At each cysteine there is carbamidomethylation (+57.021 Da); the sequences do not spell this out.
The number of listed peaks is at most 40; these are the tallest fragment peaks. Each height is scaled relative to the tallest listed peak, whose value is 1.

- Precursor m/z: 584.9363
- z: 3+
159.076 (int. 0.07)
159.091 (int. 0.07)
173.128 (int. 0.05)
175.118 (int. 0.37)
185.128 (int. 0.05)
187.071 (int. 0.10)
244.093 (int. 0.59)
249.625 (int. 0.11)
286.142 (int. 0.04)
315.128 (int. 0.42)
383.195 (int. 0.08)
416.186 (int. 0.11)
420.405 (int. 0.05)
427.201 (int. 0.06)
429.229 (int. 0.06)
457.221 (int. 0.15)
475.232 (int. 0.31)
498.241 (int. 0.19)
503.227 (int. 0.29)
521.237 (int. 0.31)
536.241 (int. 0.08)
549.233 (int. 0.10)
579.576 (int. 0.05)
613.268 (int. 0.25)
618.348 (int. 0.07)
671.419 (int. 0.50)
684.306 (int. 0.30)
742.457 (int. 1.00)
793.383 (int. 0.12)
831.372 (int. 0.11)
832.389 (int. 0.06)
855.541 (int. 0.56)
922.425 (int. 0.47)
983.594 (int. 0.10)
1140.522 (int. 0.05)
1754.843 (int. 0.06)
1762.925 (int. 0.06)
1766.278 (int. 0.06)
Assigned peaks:
175.118,y1
427.201,y3
498.241,y4
249.625,y4++
613.268,y5
684.306,y6
831.372,y7
416.186,y7++
536.241,b4
793.383,b7
922.425,b8
1140.522,b10
521.237,y9-H2O++
Suggested sequence: TYRN(deam)ASVEFADAHDR, 0.95
Chemical formula: C74H109N23O27 | Calculated mass: 1751.7863 Da | Precursor mass error: +0.4 ppm | From protein: Acetyl-CoA carboxylase (pod-2, H2L0M0) | Location: 2033-2047 | Taxon: Caenorhabditis elegans | Precursor neutral mass: 1751.787 Da

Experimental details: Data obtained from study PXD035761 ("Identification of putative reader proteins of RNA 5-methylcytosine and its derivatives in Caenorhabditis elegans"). This one is from Caenorhabditis elegans. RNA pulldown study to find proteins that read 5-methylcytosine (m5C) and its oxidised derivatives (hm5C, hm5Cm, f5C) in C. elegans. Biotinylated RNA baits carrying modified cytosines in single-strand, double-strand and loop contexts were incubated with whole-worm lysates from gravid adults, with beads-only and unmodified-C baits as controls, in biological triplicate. Experimental condition: material: whole worm lysate, RNA bait pulldown; time: gravid adult; medium: NGM plates with E. coli HB101. The protein sample was treated with trypsin for digestion. Instrument: Q Exactive. Fragment peaks have been charge-reduced to 1+ wherever their charge could be determined.